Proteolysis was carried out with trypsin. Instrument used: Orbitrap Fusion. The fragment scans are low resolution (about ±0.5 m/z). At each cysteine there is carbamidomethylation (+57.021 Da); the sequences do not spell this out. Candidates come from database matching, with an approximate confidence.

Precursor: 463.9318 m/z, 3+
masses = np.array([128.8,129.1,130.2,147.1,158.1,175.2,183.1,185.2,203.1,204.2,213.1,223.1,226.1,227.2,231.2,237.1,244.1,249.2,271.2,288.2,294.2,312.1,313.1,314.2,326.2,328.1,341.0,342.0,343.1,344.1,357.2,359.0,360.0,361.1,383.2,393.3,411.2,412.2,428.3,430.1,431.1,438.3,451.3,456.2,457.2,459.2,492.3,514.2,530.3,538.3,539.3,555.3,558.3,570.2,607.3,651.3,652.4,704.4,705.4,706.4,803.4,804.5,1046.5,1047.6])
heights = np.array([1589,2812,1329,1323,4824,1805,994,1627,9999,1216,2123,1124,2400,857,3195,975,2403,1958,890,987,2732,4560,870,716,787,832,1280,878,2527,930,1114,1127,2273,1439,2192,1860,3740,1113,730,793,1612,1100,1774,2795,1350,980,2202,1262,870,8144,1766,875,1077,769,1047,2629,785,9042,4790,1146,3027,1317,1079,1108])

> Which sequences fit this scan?
MVIDKVPDVVFK
Conf.: almost certain

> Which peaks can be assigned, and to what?
147.1: y1, 203.1: a2, 213.1: b2-H2O, 231.2: b2, 294.2: y2, 326.2: b3-H2O, 383.2: b7-H2O²⁺, 393.3: y3, 459.2: b4, 492.3: y4, 570.2: b5-NH3, 607.3: y5, 704.4: y6, 705.4: y6 iso1, 803.4: y7, 804.5: y7 iso1, 1046.5: y9

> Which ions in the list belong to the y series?
y1, y2, y3, y4, y5, y6, y7 and y9.

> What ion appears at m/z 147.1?
m/z 147.1 is assigned as y1, that is, the last residue (K), charge 1+.